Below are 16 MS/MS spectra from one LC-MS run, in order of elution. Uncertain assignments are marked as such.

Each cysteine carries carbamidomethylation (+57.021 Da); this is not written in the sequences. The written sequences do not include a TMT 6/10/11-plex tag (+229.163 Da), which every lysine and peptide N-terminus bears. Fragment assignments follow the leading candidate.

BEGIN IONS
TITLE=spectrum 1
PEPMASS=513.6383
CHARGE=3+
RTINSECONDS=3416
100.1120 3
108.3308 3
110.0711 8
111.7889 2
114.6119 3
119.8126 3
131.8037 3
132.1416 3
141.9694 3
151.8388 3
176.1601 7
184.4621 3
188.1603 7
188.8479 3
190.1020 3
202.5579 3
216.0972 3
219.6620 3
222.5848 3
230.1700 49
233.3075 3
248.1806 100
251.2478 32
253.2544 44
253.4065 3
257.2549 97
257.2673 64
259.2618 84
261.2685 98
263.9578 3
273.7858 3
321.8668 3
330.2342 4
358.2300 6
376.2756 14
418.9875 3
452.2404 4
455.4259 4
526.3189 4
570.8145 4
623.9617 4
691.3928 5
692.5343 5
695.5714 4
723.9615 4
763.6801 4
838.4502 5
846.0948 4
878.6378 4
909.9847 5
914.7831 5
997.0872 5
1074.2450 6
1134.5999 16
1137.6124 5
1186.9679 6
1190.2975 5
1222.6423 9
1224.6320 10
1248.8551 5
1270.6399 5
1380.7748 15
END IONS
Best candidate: unknown

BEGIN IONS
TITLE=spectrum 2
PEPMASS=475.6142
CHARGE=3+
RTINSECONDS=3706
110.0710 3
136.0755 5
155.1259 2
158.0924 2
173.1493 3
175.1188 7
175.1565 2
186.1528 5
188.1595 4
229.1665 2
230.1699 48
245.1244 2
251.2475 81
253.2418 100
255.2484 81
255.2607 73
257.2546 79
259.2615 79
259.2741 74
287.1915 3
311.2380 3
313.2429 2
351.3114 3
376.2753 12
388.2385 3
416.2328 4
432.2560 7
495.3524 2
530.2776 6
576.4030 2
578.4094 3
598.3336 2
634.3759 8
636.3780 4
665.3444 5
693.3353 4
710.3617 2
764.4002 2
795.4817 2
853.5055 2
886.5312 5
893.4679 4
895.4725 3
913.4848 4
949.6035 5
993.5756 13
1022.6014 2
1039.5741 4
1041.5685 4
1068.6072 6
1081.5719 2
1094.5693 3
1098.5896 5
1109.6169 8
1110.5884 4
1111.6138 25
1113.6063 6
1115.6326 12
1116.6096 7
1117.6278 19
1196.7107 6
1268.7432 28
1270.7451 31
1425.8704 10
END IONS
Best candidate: no peptide assigned

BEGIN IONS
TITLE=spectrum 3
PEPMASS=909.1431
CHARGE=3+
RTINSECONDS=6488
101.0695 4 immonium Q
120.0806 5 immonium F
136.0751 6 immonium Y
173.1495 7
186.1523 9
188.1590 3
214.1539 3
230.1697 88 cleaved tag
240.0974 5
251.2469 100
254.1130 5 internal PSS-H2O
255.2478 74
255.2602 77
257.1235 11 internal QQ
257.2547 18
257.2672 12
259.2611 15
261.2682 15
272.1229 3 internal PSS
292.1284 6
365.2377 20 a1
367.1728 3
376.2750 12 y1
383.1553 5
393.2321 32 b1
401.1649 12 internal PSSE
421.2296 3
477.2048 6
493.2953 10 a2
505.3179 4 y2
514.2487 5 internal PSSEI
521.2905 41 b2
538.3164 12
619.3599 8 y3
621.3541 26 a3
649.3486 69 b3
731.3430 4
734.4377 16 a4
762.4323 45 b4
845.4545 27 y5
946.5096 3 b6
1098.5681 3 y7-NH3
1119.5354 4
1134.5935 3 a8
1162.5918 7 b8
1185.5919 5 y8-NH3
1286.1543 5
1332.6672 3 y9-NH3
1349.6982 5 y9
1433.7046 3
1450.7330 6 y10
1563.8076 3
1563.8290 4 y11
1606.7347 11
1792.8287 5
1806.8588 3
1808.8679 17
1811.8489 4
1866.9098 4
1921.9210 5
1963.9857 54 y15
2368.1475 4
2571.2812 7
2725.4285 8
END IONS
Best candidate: YQQLPSSEITFSNRPENEK
P(correct): 99%
Molecular formula: C114[13C]8H191N29[15N]2O39
Error: -1.8 ppm
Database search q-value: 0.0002

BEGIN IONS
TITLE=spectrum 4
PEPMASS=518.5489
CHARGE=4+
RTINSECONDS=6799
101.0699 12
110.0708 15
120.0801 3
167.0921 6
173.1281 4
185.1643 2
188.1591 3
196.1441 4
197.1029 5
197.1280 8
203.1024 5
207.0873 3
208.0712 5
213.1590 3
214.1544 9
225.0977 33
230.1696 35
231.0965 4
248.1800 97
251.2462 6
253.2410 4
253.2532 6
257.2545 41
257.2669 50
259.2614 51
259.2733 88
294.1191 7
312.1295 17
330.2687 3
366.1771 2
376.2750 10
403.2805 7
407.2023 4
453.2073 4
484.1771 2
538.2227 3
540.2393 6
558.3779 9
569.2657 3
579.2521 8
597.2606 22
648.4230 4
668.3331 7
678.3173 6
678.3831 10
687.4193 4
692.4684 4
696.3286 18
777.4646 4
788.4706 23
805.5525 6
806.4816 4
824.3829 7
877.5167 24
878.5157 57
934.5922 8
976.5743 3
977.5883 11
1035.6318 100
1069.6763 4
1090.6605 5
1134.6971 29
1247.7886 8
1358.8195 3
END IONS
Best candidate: no confident match

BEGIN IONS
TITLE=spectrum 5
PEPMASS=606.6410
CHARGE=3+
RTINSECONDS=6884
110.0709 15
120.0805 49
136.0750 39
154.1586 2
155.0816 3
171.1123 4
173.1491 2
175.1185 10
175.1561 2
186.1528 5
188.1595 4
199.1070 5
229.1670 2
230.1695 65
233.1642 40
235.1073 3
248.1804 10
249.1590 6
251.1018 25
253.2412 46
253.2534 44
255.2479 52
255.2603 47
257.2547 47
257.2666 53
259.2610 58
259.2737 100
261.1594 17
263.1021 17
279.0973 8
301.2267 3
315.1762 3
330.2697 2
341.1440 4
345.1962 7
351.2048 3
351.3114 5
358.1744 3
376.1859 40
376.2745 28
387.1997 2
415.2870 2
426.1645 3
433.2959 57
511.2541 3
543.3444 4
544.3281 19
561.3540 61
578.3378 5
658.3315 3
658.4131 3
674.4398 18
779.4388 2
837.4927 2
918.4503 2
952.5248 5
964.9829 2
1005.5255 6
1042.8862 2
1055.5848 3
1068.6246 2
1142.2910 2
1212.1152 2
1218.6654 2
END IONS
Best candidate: no peptide assigned

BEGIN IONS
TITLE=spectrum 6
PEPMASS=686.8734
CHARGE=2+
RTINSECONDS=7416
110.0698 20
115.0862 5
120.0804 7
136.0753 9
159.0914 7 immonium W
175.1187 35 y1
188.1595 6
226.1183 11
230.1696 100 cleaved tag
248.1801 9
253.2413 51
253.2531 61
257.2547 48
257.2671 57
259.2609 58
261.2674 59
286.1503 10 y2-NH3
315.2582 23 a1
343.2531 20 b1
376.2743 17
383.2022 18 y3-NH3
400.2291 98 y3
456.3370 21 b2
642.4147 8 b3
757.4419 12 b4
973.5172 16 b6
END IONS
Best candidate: ILWDTDPQR
P(correct): 90%
Molecular formula: C59[13C]4H98N15[15N]O18
Error: -2.0 ppm
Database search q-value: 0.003

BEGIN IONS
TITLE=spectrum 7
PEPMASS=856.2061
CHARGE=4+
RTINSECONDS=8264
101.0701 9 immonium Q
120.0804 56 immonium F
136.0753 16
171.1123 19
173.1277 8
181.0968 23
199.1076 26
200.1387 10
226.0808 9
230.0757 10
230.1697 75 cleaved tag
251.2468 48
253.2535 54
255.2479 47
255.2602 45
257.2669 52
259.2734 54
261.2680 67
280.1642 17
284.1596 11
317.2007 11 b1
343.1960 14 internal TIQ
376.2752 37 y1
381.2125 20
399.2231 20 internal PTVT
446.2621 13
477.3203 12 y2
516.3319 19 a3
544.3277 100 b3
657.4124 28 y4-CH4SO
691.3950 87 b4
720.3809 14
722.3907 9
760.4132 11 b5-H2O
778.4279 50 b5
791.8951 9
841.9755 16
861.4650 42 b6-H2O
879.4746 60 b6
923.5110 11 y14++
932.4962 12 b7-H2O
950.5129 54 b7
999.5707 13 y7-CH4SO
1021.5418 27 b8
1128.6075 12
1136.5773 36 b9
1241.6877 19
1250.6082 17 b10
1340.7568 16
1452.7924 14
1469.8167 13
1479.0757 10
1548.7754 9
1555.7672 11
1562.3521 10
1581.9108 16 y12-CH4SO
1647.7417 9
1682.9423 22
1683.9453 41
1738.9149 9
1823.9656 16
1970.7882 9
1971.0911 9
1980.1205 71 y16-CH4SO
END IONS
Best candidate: SQVFSTAADNQPTVTIQVLEGERPM[+15.9949]TK
P(correct): 90%
Molecular formula: C142[13C]8H247N37[15N]2O49S
Error: -0.3 ppm
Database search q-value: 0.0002

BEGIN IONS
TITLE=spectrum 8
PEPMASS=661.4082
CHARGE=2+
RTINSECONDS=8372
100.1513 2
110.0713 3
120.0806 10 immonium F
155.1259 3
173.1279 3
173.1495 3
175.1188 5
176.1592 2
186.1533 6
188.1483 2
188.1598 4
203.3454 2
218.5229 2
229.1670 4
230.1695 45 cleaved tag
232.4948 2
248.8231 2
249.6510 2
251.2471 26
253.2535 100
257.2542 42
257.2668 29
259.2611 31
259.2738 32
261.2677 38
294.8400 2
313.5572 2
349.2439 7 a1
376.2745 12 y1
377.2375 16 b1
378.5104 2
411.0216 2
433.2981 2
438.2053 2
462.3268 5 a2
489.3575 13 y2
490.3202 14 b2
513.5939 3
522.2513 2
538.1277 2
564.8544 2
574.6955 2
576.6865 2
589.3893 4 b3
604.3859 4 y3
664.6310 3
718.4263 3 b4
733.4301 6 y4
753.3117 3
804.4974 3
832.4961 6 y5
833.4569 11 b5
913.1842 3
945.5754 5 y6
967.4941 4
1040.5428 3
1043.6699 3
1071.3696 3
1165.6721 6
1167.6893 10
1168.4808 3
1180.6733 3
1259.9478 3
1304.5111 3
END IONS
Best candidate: FLVEDLK
P(correct): 90%
Molecular formula: C57[13C]8H106N10[15N]2O16
Error: -3.1 ppm
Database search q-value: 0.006

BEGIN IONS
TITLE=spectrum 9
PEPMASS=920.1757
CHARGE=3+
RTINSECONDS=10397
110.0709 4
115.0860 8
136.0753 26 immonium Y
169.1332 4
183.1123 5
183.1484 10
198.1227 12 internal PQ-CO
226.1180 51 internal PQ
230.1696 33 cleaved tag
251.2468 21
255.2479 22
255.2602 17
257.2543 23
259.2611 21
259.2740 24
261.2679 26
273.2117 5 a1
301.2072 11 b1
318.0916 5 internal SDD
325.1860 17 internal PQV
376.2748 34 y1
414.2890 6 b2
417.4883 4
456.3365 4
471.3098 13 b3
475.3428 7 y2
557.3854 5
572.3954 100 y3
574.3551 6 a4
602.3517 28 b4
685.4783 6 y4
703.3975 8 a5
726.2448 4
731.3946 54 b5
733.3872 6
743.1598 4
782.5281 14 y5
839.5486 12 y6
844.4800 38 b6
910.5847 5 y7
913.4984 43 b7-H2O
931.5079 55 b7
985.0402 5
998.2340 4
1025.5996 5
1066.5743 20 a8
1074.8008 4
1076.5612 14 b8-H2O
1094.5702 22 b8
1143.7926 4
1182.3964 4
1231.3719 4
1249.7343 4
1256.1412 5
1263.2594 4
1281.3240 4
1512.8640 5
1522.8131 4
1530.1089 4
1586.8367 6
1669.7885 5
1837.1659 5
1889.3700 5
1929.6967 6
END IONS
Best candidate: ALGMEISYPQVISDDAGPLPVK
P(correct): 99%
Molecular formula: C119[13C]8H206N26[15N]2O37S
Error: +0.9 ppm
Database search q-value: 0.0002

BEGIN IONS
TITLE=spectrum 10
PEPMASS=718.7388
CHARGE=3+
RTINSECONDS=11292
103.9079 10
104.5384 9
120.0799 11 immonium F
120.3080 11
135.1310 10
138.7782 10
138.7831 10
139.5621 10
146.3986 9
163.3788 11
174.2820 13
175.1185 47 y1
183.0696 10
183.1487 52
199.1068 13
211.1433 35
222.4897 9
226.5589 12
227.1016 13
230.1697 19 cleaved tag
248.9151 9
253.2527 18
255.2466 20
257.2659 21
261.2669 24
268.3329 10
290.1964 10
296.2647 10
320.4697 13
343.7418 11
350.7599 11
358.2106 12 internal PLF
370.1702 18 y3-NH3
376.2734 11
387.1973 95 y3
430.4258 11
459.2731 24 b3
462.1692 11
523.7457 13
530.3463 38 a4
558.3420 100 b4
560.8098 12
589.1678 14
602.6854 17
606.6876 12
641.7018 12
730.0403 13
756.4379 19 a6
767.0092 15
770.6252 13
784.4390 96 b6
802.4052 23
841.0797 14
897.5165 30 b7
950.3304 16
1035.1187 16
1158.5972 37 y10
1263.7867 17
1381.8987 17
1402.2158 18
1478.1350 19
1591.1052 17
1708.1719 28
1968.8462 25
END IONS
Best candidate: TAGVPELVPLFVTVDPDR
P(correct): 90%
Molecular formula: C96[13C]4H161N22[15N]O29
Error: +0.5 ppm
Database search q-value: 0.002

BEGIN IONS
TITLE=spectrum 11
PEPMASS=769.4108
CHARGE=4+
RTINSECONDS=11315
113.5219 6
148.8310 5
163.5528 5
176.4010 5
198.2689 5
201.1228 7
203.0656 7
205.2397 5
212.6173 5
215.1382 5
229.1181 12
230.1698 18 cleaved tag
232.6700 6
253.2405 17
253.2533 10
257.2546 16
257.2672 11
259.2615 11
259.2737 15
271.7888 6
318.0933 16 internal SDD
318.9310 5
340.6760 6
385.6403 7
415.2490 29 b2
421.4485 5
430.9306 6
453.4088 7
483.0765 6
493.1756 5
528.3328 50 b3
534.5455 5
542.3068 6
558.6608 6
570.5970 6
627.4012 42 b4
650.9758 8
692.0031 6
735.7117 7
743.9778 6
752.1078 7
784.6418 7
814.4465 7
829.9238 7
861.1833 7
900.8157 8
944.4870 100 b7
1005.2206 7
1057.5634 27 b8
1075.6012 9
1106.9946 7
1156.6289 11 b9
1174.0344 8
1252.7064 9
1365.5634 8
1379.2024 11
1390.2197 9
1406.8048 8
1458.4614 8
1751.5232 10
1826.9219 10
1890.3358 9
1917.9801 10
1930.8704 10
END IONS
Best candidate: GQLVSDDLVVELIDENLGKPM[+15.9949]CR
P(correct): 90%
Molecular formula: C126[13C]8H226N32[15N]2O43S2
Error: -1.7 ppm
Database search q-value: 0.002

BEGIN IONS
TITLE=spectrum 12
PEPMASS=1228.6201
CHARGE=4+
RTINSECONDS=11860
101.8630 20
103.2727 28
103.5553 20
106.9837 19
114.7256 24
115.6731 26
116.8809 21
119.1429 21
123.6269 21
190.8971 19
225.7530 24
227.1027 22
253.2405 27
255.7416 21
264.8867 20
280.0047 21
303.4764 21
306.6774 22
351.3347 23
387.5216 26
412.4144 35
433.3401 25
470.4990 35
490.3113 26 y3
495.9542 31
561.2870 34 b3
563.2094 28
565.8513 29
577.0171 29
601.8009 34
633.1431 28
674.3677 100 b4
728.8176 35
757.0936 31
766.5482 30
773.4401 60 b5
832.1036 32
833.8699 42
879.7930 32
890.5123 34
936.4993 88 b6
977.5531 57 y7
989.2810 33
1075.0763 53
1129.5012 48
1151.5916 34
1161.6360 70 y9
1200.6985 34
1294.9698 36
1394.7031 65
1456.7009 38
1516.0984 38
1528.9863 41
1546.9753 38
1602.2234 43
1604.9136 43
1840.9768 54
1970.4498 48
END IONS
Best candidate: EMALVYFPSPEIDIDRPAMYPFTPEVQPEASPSPLNYGGK
P(correct): 60%

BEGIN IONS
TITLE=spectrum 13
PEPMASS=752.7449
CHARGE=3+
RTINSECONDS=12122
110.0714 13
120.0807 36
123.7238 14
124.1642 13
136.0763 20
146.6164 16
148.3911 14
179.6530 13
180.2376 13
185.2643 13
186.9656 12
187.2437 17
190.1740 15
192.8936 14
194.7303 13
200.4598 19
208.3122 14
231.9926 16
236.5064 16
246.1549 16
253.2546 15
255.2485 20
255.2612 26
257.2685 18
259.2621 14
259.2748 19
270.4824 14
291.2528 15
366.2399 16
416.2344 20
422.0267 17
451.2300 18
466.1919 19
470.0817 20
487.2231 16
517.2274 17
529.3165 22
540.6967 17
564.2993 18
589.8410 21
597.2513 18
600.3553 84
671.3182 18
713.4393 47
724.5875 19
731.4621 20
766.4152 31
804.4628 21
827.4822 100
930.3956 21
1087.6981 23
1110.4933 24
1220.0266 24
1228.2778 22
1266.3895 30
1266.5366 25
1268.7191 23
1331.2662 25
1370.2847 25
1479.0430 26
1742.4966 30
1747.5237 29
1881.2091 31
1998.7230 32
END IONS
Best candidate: no peptide assigned

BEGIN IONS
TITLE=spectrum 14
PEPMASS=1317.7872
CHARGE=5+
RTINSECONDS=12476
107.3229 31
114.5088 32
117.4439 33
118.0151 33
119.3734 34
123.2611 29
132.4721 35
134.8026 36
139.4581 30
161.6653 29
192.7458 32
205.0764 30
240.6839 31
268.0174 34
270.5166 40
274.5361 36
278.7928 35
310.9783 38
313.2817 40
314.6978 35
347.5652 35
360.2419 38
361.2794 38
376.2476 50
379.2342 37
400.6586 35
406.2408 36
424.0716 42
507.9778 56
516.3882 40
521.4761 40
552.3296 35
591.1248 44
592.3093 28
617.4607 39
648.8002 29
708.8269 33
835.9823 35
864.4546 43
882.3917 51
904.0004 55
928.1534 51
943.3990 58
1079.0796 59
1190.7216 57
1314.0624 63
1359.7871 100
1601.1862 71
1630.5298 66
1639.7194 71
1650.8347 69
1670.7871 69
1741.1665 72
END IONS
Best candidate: unidentified

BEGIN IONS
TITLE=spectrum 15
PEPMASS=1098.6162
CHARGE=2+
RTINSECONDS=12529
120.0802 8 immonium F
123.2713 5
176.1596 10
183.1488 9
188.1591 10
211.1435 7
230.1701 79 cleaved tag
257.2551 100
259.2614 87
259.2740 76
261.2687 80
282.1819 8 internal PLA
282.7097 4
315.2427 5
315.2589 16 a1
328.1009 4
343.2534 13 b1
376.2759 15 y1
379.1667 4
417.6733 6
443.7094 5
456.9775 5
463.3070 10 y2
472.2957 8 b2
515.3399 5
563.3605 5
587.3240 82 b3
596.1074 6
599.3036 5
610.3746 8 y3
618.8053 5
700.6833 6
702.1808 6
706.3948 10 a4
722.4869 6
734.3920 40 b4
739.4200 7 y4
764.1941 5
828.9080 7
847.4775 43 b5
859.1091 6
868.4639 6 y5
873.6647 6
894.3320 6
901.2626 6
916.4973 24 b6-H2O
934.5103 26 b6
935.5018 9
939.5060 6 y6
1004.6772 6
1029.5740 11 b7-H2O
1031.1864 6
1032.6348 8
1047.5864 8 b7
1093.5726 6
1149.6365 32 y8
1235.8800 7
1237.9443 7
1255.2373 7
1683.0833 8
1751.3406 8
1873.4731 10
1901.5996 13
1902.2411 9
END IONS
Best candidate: IEDFLSIPLAEEFSK
P(correct): 99%
Molecular formula: C97[13C]8H164N18[15N]2O30
Error: +2.1 ppm
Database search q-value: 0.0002

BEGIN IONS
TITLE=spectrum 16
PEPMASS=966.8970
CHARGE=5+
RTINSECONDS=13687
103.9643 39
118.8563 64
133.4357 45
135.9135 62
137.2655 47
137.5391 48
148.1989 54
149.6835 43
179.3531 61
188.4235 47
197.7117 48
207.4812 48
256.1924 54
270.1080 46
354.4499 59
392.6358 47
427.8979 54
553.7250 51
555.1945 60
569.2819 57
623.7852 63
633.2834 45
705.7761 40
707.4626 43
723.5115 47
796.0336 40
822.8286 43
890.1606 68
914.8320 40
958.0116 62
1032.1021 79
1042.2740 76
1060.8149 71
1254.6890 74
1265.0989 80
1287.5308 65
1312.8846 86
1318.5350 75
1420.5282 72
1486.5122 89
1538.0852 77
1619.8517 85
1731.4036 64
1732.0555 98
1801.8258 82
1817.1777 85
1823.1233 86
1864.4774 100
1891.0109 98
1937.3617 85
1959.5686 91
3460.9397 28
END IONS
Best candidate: not identified

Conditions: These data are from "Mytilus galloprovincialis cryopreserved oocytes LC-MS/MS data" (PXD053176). Source organism: Mytilus galloprovincialis. Experimental condition: material: oocytes; multiplexed conditions: seawater control, DMSO 1.5 M, ethylene glycol 1.5 M, each cryoprotectant with flash freezing or monitored slow freezing; fraction: 5. Digestion enzyme: trypsin. Instrument = LTQ Orbitrap Elite.